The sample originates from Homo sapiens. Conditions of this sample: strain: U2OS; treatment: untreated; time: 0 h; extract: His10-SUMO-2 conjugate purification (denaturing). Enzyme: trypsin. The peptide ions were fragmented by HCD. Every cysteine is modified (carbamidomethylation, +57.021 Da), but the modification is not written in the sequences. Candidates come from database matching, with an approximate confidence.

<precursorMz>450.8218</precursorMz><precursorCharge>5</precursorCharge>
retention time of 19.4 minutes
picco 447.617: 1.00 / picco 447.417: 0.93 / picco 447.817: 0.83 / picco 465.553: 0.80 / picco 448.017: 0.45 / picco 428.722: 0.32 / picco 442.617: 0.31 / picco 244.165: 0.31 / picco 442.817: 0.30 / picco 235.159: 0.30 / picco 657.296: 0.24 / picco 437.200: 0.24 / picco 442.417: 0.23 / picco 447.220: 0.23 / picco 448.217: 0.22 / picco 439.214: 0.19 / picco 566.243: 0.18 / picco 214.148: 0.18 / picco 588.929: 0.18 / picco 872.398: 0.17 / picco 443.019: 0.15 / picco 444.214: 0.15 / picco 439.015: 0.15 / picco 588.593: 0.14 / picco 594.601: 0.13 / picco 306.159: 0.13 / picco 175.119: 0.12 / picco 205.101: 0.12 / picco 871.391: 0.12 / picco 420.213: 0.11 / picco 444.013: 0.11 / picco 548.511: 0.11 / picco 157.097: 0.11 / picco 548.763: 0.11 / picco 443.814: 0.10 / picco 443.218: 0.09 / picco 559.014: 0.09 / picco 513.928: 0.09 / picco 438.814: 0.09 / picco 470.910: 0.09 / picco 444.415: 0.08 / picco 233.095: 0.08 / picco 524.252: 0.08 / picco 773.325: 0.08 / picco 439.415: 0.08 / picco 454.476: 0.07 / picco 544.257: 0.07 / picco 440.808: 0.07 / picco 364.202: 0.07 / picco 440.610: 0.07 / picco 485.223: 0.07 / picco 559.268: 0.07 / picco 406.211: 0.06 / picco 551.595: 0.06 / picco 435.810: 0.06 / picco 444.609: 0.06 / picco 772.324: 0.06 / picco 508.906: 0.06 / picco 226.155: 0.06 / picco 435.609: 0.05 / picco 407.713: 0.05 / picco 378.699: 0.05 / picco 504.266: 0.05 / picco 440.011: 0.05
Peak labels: 175.119 y1 | 306.159 y2 | 437.200 y3 | 566.243 y4 | 465.553 y10 3+ | 594.601 y13 3+ | 235.159 b3 2+ | 364.202 b5 2+ | 428.722 b6 2+ | 226.155 b3-H2O 2+ | 420.213 b6-NH3 2+ | 447.220 precursor-H2O 5+ | 447.417 precursor-NH3 5+ | 447.617 precursor-NH3 5+ isotope | 447.817 precursor-NH3 5+ 2nd isotope | 448.017 precursor-NH3 5+ 3rd isotope
First choice: RRREEEMRRQQEEMMR
Assignment confidence: fairly confident
Formula: C86H152N36O29S3 | Calculated mass: 2249.0688 Da | Precursor error: +1.7 ppm | Share of listed intensity explained: 51% | Bond coverage: 7 of 15 | Protein: Non-POU domain-containing octamer-binding protein (NONO, Q15233) | Residues: 349-364 | Species: Homo sapiens | Measured neutral mass: 2249.073 Da | Stretches of unproven order: M7-E12